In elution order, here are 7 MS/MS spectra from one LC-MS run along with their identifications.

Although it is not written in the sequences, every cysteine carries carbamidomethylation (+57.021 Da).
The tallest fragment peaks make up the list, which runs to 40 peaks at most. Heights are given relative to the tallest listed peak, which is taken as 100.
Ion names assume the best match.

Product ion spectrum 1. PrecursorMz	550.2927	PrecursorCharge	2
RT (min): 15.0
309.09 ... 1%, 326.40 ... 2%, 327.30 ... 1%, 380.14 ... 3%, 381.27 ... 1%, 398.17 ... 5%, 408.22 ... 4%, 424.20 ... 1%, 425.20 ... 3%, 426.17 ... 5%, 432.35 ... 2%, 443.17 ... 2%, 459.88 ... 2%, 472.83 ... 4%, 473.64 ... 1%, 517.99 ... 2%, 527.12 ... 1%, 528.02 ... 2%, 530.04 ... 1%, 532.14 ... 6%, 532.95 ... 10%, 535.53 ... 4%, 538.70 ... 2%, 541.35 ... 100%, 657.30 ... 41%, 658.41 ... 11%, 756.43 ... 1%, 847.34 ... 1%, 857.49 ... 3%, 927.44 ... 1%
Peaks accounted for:
425.20,b4-H2O
426.17,b4-NH3
541.35,precursor-H2O(2+)
657.30,y6
658.41,y6 isotope
857.49,y8
Best candidate: QNTVPQPTSK
Chance of being right: 0.90
Alternatives: none found
PTMs: none; Molecular formula: C46H78N14O17; Calculated mass: 1098.5669 Da; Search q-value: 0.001; Order not shown by the fragments: Q1-N2, T3-V4, P5-K10

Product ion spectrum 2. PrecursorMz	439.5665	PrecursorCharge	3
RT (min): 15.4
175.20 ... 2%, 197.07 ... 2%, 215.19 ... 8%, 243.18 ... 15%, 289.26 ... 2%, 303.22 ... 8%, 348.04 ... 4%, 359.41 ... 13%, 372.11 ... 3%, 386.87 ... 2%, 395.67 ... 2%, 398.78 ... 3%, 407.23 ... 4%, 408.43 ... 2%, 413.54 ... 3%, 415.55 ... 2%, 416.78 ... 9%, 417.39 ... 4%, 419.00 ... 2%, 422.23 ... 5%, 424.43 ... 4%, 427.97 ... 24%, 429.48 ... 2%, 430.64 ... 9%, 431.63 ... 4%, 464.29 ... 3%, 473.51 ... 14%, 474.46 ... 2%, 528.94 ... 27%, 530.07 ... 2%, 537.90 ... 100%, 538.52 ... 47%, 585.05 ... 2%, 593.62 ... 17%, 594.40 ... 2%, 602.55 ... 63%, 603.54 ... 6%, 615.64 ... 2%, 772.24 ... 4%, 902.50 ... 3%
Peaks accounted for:
175.20,y1
215.19,a2
243.18,b2
303.22,y2
359.41,y5(2+)
372.11,b3
416.78,y6(2+)
464.29,y7-H2O(2+)
473.51,y7(2+)
528.94,y8-H2O(2+)
537.90,y8(2+)
593.62,y9-H2O(2+) or y9-NH3(2+)
602.55,y9(2+)
Best candidate: IEEIDREEKR
Chance of being right: 0.99
Alternatives: none found
PTMs: none; Molecular formula: C54H93N17O21; Calculated mass: 1315.6732 Da; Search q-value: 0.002; Order not shown by the fragments: R6-E8

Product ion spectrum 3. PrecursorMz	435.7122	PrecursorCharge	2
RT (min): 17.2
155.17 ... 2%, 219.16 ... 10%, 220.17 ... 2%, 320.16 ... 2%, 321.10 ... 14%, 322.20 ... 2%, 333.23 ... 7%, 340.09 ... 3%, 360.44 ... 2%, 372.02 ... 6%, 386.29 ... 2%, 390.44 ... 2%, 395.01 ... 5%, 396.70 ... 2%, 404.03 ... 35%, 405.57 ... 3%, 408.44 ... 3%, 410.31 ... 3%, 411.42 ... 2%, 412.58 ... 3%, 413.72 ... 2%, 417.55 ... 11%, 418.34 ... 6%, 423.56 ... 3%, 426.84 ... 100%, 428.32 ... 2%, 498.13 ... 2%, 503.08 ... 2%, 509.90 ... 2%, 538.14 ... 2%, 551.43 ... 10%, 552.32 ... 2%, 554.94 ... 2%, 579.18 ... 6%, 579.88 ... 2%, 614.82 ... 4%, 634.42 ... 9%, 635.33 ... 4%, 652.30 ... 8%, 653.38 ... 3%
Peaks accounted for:
219.16,b2
320.16,b3
333.23,y3
404.03,y4
426.84,precursor-H2O(2+)
538.14,b5
551.43,y5
552.32,y5 isotope
634.42,y6-H2O
652.30,y6
653.38,y6 isotope
Best candidate: M(ox)ATFAGTR
Chance of being right: 0.98
Alternatives: none found
PTMs: oxidation on M1; Molecular formula: C36H59N11O12S; Calculated mass: 869.4065 Da; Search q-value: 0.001; Order not shown by the fragments: M1-A2, G6-R8

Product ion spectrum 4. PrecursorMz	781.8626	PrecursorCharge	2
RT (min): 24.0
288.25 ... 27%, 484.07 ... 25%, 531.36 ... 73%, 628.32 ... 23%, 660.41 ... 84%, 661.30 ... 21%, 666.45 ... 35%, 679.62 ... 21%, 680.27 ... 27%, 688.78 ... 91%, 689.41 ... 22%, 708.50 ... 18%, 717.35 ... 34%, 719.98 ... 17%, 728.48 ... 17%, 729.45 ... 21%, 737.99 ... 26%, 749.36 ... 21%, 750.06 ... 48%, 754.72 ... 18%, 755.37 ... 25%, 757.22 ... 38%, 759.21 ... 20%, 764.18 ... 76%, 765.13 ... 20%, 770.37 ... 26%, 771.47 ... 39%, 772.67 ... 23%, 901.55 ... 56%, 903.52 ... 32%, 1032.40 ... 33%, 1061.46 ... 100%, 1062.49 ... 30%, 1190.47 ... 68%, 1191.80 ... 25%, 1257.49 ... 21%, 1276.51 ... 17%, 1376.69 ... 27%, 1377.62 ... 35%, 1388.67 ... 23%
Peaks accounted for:
288.25,y2
531.36,y4
660.41,y5
661.30,y5 isotope
688.78,y11(2+)
729.45,y12-H2O(2+)
770.37,y6-H2O
771.47,y6-NH3
901.55,y7
903.52,b8
1032.40,b9
1061.46,y8
1062.49,y8 isotope
1190.47,y9
1257.49,b11-H2O
1376.69,y11
1388.67,b12
Best candidate: SVGEECIQENELR
Chance of being right: 0.99
Alternatives: none found
PTMs: only the fixed ones; Molecular formula: C62H103N19O26S; Calculated mass: 1561.7042 Da; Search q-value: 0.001; Order not shown by the fragments: S1-V2, G3-E4, I7-Q8, N10-E11

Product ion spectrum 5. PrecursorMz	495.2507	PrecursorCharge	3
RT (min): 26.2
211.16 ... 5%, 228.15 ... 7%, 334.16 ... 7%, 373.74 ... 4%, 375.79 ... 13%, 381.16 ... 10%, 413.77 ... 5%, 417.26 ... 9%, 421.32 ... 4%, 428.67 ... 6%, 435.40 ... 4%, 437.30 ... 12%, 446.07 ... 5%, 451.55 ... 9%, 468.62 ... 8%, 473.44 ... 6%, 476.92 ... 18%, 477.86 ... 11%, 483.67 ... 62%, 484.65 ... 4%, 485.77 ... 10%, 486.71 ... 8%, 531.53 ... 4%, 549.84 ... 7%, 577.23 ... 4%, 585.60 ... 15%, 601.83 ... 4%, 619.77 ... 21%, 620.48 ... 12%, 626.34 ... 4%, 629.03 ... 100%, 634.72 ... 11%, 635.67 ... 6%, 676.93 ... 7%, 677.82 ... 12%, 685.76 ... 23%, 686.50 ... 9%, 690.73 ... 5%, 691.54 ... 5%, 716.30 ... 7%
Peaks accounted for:
211.16,b2-NH3
228.15,b2
375.79,b7-H2O(2+)
417.26,y3
483.67,y8-H2O(2+)
549.84,y9(2+)
585.60,y10(2+)
619.77,y11-H2O(2+)
629.03,y11(2+)
685.76,y12(2+)
716.30,y6
Best candidate: LNSANHMGELLER
Chance of being right: 0.99
Alternatives: none found
PTMs: none; Molecular formula: C61H102N20O21S; Calculated mass: 1482.7249 Da; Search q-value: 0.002; Order not shown by the fragments: N5-M7, G8-L10, L11-R13

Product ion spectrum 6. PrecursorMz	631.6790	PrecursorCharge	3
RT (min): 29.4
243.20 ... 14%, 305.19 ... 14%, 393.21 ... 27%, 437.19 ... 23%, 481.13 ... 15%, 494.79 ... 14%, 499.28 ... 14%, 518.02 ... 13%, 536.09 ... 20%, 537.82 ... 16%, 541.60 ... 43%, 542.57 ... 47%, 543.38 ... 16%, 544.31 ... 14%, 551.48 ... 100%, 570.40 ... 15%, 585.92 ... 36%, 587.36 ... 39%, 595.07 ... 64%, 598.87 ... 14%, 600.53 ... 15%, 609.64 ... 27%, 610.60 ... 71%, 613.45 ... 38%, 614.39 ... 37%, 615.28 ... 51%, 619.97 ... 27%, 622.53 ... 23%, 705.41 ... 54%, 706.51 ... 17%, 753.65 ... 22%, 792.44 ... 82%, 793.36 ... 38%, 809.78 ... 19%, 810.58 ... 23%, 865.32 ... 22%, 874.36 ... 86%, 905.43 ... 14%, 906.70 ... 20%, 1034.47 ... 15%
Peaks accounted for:
494.79,b8(2+)
518.02,y9(2+)
551.48,b9(2+)
585.92,b10-H2O(2+)
595.07,b10(2+)
615.28,b5-H2O
705.41,y6
706.51,y6 isotope
753.65,b13(2+)
792.44,y7
793.36,y7 isotope
809.78,b14(2+) or y14-H2O(2+)
874.36,b15(2+)
905.43,y8
1034.47,y9
Best candidate: KKQFTPEEISAM(ox)VLQK
Chance of being right: 0.90
Alternatives: none found
PTMs: oxidation on M12; Molecular formula: C84H141N21O26S; Calculated mass: 1892.0077 Da; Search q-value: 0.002; Order not shown by the fragments: K1-E7, A11-V13, L14-Q15

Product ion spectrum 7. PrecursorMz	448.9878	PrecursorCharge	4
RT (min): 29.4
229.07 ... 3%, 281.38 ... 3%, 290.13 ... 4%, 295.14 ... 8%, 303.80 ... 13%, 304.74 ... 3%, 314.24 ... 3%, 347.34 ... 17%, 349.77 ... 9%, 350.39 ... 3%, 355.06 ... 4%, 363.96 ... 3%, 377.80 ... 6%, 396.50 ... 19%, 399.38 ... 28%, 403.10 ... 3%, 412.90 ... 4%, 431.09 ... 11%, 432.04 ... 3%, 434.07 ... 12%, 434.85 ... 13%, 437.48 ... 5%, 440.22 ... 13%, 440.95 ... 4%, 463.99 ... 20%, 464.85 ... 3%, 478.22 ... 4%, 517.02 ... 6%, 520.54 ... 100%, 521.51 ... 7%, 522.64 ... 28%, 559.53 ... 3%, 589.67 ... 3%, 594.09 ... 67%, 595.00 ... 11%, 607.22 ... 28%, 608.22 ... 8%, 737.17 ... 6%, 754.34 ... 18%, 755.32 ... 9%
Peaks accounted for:
229.07,b2
314.24,y5(2+)
347.34,y9(3+)
349.77,y6(2+)
396.50,y10(3+)
399.38,y7(2+)
434.07,b7(2+)
463.99,y8(2+)
520.54,y9(2+)
522.64,y13(3+)
594.09,y10(2+)
607.22,b5
608.22,b5 isotope
754.34,b6
755.32,b6 isotope
Best candidate: VEYSQFLEVASQHKK
Chance of being right: 0.99
Alternatives: none found
PTMs: none; Molecular formula: C81H125N21O25; Calculated mass: 1791.9155 Da; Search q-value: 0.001; Order not shown by the fragments: V1-E2, Y3-Q5, S11-K15

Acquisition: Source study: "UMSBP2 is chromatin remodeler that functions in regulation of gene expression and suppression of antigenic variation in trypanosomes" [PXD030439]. The sample under study is from Trypanosoma brucei. Experimental condition: material: cell lysate; treatment: affinity pull-down with TbUMSBP2 bait; extract: high-salt eluate, SDS-PAGE gel band, tryptic digest. Digested with trypsin. Data were collected with CID fragmentation on LTQ Orbitrap. Fragment masses are of low resolution, good to about 0.5 m/z.